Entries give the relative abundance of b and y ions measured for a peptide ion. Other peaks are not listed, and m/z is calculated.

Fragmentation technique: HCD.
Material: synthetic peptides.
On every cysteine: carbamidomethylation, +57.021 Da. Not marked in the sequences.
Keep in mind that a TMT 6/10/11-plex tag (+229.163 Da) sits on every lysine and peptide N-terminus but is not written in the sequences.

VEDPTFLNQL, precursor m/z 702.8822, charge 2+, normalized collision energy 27
  260.160 23.0 y2
  374.203 25.0 y3
  458.281 7.0 b2
  487.287 5.0 y4
  573.308 59.0 b3
  634.356 6.0 y5
  771.409 56.0 b5
  918.477 100.0 b6
  1031.561 72.0 b7
  1145.604 36.0 b8

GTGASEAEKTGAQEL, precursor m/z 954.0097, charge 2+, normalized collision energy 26
  287.192 8.0 b1
  388.239 9.0 b2
  445.261 4.0 b3
  516.298 14.0 b4
  603.330 8.0 b5
  618.309 6.0 y6
  645.359 16.0 b9 2+
  695.883 31.0 b10 2+
  724.393 14.0 b11 2+
  732.373 19.0 b6
  759.912 35.0 b12 2+
  803.410 9.0 b7
  823.941 56.0 b13 2+
  888.462 100.0 b14 2+
  975.567 20.0 y7
  1104.610 8.0 y8
  1175.647 15.0 y9
  1289.710 3.0 b9
  1304.690 4.0 y10
  1391.722 6.0 y11
  1519.780 6.0 y13

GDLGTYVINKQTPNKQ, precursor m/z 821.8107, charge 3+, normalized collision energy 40
  287.192 12.0 b1
  358.219 1.0 y4 2+
  402.219 100.0 b2
  504.334 19.0 y2
  515.303 21.0 b3
  572.324 22.0 b4
  618.377 9.0 y3
  651.401 6.0 y7 2+
  673.372 41.0 b5
  708.422 6.0 y8 2+
  715.430 79.0 y4
  760.448 11.0 b10 2+
  764.964 3.0 y9 2+
  814.498 4.0 y10 2+
  816.478 24.0 y5
  824.477 15.0 b11 2+
  836.435 48.0 b6
  875.001 6.0 b12 2+
  935.504 41.0 b7
  944.536 10.0 y6
  980.549 2.0 b14 2+
  1048.588 16.0 b8
  1162.631 9.0 b9
  1415.837 3.0 y8

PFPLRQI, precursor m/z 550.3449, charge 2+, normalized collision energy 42
  132.102 5.0 y1
  327.223 3.0 b1
  416.262 4.0 y3
  420.768 29.0 b5 2+
  474.291 100.0 b2
  571.344 4.0 b3
  626.398 24.0 y5
  684.428 29.0 b4
  773.467 8.0 y6

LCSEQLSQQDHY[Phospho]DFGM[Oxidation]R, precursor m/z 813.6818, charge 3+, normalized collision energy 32
  175.119 33.0 y1
  322.154 4.0 y2
  343.254 19.0 b1
  379.176 9.0 y3
  503.285 16.0 b2
  511.184 39.0 y7 2+
  526.244 45.0 y4
  568.697 14.0 y8 2+
  590.317 15.0 b3
  632.726 7.0 y9 2+
  641.271 17.0 y5
  719.360 56.0 b4
  740.272 12.0 y11 2+
  778.372 28.0 b11 2+
  796.814 8.0 y12 2+
  847.418 100.0 b5
  884.301 14.0 y6
  899.887 12.0 b12 2+
  957.401 78.0 b13 2+
  960.502 51.0 b6
  1021.360 13.0 y7
  1030.935 8.0 b14 2+
  1047.534 30.0 b7
  1059.445 11.0 b15 2+
  1132.963 8.0 b16 2+
  1136.387 8.0 y8
  1175.593 12.0 b8
  1303.651 9.0 b9
  1418.678 18.0 b10
  1479.536 5.0 y11